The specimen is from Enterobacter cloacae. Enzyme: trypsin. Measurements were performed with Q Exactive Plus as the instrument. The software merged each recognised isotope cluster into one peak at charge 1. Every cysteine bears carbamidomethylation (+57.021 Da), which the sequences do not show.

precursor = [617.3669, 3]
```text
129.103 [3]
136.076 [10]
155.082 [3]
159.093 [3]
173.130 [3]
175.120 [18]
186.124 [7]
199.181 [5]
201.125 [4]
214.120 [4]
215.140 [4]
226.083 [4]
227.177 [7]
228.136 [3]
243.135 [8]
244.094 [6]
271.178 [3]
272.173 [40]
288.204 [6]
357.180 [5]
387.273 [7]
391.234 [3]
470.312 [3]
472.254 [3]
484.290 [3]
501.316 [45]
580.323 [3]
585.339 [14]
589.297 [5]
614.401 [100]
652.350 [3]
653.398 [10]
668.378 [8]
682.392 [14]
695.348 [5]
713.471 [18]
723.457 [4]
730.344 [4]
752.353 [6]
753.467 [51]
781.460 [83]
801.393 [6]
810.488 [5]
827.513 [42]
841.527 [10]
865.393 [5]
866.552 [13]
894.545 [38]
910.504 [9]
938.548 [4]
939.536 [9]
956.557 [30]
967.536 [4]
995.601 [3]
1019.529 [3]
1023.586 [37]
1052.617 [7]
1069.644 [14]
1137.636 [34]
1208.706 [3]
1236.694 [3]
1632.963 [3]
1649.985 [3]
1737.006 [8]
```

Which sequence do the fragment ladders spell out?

A neutral mass of 1849.079 Da follows from the precursor at m/z 617.3669 with charge 3+.

The y series goes from the C-terminus, and its starting value is water plus a proton (19.018):
y1 175.120: +156.102 = R
y2 288.204: +113.084 = L/I
y3 387.273: +99.069 = V
y4 501.316: +114.043 = N
y5 614.401: +113.085 = L/I
y6 713.471: +99.070 = V
y7 827.513: +114.042 = N
y8 956.557: +129.044 = E
y9 1069.644: +113.087 = L/I
y(n) 1649.985: +580.341 = an unread stretch
y(n) 1737.006: +87.021 = S
From the end of the y ladder to the whole peptide (MH+): 113.08 = L/I

b series, N-terminal end first, starting from the mass of a proton (1.007):
b2 201.125: +200.118 = maybe L/I + S, or T + V; order not shown
b4 470.312: +269.187 = maybe L/I + R; order not shown
b5 585.339: +115.027 = D
b6 682.392: +97.053 = P
b7 781.460: +99.068 = V
b8 894.545: +113.085 = L/I
b9 1023.586: +129.041 = E
b10 1137.636: +114.050 = N
b11 1236.694: +99.058 = V

So far the sequence reads LS[gap 269.187]DPVLENVLNVLR, with masses in place of the unread parts. L is written for L/I.

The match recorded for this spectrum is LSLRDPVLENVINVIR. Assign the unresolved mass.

269.187 = LR (calculated 269.185)
The peptide's calculated mass is 1849.079 Da.

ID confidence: near certain
Explained peaks:
173.130: a2
175.120: y1
186.124: int NV-CO
201.125: b2
214.120: int NV
215.140: int LE-CO
226.083: int EN-H2O
228.136: int IN
243.135: int LE
244.094: int EN
271.178: y2-NH3
288.204: y2
357.180: int LEN
387.273: y3
391.234: b7^2
470.312: b4
472.254: int SLRD
484.290: y4-NH3
501.316: y4
585.339: b5
614.401: y5
682.392: b6
713.471: y6
753.467: a7
781.460: b7
810.488: y7-NH3
827.513: y7
866.552: a8
894.545: b8
938.548: y8-H2O
939.536: y8-NH3
956.557: y8
995.601: a9
1023.586: b9
1052.617: y9-NH3
1069.644: y9
1137.636: b10
1208.706: a11
1236.694: b11
1632.963: y14-NH3
1649.985: y14
1737.006: y15